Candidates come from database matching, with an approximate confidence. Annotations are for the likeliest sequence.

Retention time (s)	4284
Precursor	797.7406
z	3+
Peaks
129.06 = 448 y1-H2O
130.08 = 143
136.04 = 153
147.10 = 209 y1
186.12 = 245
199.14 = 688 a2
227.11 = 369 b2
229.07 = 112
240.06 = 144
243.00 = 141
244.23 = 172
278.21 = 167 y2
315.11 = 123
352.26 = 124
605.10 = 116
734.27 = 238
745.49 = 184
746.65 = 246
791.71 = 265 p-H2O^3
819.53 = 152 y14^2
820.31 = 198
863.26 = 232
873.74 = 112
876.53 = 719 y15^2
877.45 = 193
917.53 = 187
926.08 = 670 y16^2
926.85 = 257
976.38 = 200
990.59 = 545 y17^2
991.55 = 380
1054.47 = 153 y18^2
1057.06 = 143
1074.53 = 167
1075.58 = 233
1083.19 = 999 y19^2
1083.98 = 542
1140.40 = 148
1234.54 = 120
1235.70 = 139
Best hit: LLGQEVNFNQATRDTIQNAMK (99%)
Modifications: none
Mass error: -0.5 ppm
Intensity explained: 50%
Bonds covered: 8 of 20

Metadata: Derived from Xenopus laevis. The digestion used trypsin. Acquisition details: instrument Orbitrap Fusion, fragmentation HCD. The fragment scans are low resolution (about ±0.5 m/z).